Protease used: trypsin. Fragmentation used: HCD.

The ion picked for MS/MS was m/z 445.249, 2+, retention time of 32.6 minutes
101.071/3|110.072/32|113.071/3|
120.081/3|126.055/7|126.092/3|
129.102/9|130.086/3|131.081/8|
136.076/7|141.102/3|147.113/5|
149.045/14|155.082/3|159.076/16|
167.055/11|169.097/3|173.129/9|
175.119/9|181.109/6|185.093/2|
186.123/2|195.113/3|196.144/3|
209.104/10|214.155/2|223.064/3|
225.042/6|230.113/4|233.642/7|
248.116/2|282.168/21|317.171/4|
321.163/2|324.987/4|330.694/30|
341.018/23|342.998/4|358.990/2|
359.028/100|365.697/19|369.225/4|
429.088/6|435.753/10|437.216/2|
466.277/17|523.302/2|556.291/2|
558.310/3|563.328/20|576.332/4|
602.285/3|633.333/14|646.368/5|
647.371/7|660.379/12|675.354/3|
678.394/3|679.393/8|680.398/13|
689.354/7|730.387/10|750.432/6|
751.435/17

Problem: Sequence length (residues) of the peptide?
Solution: 9 amino acid residues.

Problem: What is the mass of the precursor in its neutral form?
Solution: From (m/z − 1.00728) × 2 we get 888.483 Da.

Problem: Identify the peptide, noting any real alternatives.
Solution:
1) SAAPPPPPR (99%)

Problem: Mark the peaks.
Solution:
a2 131.08
b2 159.08
y1 175.12
b3 230.11
y4^2 233.64
y5^2 282.17
y6^2 330.69
y3 369.23
y4 466.28
y5 563.33
y6 660.38

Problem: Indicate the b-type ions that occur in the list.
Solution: b2 and b3.